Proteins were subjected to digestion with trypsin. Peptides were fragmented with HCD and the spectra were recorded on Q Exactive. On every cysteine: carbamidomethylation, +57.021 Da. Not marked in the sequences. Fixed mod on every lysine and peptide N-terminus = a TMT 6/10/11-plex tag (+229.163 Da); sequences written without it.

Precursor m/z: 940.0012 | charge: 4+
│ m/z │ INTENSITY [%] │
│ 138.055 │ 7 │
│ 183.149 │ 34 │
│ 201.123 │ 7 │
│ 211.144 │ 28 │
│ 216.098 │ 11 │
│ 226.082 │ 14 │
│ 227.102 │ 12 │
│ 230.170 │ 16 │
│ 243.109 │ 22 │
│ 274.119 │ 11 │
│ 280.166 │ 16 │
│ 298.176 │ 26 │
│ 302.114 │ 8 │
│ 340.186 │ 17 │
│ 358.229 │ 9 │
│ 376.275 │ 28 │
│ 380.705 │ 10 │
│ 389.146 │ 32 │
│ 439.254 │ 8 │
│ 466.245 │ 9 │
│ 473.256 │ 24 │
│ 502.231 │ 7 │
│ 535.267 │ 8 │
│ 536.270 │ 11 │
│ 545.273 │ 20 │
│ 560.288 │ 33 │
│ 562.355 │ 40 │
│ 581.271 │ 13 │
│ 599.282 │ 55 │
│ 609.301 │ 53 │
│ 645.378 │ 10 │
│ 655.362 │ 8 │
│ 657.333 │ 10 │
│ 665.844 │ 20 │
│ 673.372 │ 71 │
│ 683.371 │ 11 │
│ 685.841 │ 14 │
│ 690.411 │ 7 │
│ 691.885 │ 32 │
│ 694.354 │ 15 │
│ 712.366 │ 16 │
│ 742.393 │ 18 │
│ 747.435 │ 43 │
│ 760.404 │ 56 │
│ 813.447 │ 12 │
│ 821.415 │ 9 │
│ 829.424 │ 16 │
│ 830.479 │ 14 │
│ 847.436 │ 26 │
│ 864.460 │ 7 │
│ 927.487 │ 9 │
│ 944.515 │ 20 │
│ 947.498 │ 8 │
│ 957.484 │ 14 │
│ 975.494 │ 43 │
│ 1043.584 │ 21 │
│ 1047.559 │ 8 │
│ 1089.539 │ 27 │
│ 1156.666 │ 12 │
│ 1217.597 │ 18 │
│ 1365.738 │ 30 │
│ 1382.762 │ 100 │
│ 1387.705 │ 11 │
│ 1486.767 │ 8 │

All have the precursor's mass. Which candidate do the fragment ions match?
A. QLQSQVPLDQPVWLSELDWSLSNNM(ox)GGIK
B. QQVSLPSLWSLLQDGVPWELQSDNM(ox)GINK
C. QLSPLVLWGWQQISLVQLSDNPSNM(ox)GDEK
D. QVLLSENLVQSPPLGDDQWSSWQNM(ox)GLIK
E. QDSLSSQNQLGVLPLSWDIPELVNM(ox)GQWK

It's E: QDSLSSQNQLGVLPLSWDIPELVNM(ox)GQWK. The number of matched b and y ions is 2 for A, 3 for B, 2 for C, 2 for D and 15 for E.

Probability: 99%
Fragment annotation:
mz,ion
183.149,int(LP-28)
201.123,int(SL)
211.144,int(LP)
216.098,int(SQ)
227.102,int(PE)
230.170,tag ion
243.109,int(QN)
274.119,int(SW)
280.166,int(PLS-18)
298.176,int(PLS)
302.114,int(WD)
340.186,int(IPE)
358.229,b1
376.275,y1
389.146,int(SWD)
439.254,int(PELV)
473.256,b2
502.231,int(LSWD)
560.288,b3
562.355,y2
599.282,int(PLSWD)
645.378,a4
655.362,b4-18
673.372,b4
690.411,y3
712.366,int(PLSWDI)
742.393,b5-18
747.435,y4
760.404,b5
829.424,b6-18
847.436,b6
944.515,y6-64
947.498,a7
957.484,b7-18
975.494,b7
1043.584,y7-64
1089.539,b8
1156.666,y8-64
1217.597,b9
1382.762,y10-64
1387.705,b11
1486.767,b12